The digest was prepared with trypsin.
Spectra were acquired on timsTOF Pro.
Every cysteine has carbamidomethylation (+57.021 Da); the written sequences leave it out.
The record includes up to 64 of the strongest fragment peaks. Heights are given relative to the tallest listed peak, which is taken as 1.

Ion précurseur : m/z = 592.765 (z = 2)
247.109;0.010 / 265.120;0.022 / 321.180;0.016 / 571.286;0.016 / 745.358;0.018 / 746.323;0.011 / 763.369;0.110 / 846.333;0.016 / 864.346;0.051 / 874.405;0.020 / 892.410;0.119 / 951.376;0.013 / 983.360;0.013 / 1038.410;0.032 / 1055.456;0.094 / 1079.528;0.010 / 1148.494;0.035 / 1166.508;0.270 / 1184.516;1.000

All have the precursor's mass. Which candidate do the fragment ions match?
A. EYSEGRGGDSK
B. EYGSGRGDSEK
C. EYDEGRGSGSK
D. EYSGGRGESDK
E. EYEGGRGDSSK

Answer: E (EYEGGRGDSSK). Totals of matched b and y ions: 4 for A, 3 for B, 4 for C, 3 for D and 6 for E.

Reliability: 0.99
Ion assignments: y3 (321.18); y8 (763.37); y9 (892.41); b8 (864.35); b9 (951.38); b10 (1038.41); y8-H2O (745.36); y9-H2O (874.41); b8-H2O (846.33); a2 (265.12); p (1184.52)